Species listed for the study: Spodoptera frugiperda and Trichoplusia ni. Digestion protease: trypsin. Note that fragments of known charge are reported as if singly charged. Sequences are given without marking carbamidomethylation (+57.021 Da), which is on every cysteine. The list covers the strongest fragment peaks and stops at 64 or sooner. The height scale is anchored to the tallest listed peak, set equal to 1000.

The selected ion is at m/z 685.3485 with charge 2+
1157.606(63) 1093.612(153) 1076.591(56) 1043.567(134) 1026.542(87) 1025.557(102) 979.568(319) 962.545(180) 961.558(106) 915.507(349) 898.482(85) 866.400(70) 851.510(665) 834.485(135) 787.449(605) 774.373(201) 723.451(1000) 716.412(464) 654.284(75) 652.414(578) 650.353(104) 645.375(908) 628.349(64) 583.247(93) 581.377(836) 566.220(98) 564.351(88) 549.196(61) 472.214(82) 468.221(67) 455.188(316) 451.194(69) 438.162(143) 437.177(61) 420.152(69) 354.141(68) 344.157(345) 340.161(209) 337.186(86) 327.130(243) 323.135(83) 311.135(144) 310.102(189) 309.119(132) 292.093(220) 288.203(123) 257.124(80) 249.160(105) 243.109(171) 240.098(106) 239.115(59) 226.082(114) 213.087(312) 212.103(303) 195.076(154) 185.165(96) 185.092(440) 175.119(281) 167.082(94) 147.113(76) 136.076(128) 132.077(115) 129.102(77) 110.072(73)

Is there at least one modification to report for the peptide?
Yes, record oxidation on M10.

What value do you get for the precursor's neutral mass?
It is 1368.682 Da, since (m/z − 1.00728) × 2 gives that value.

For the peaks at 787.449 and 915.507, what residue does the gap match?
A residue mass of 128.059, that of glutamine (Q), matches the observed gap of 128.058.

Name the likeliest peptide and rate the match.
DPNQQAAPLM(+15.99)LR
Estimated probability: 0.99

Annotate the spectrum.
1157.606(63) [y10] 1093.612(153) [y10-CH4SO] 1076.591(56) [?] 1043.567(134) [y9] 1026.542(87) [y9-NH3] 1025.557(102) [?] 979.568(319) [y9-CH4SO] 962.545(180) [?] 961.558(106) [?] 915.507(349) [y8] 898.482(85) [y8-NH3] 866.400(70) [?] 851.510(665) [y8-CH4SO] 834.485(135) [?] 787.449(605) [y7] 774.373(201) [?] 723.451(1000) [y7-CH4SO] 716.412(464) [y6] 654.284(75) [b6] 652.414(578) [y6-CH4SO] 650.353(104) [?] 645.375(908) [y5] 628.349(64) [y5-NH3] 583.247(93) [b5] 581.377(836) [y5-CH4SO] 566.220(98) [b5-NH3] 564.351(88) [?] 549.196(61) [?] 472.214(82) [?] 468.221(67) [int. PNQQ] 455.188(316) [b4] 451.194(69) [?] 438.162(143) [b4-NH3] 437.177(61) [b4-H2O] 420.152(69) [?] 354.141(68) [?] 344.157(345) [?] 340.161(209) [int. PNQ] 337.186(86) [?] 327.130(243) [b3] 323.135(83) [?] 311.135(144) [?] 310.102(189) [b3-NH3] 309.119(132) [b3-H2O] 292.093(220) [?] 288.203(123) [y2] 257.124(80) [int. QQ] 249.160(105) [?] 243.109(171) [int. NQ] 240.098(106) [?] 239.115(59) [?] 226.082(114) [?] 213.087(312) [b2] 212.103(303) [int. PN] 195.076(154) [b2-H2O] 185.165(96) [?] 185.092(440) [a2] 175.119(281) [y1] 167.082(94) [?] 147.113(76) [?] 136.076(128) [?] 132.077(115) [?] 129.102(77) [?] 110.072(73) [?]

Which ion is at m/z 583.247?
Ion b5 is the peak at m/z 583.247: the first 5 residues (DPNQQ), charge 1+.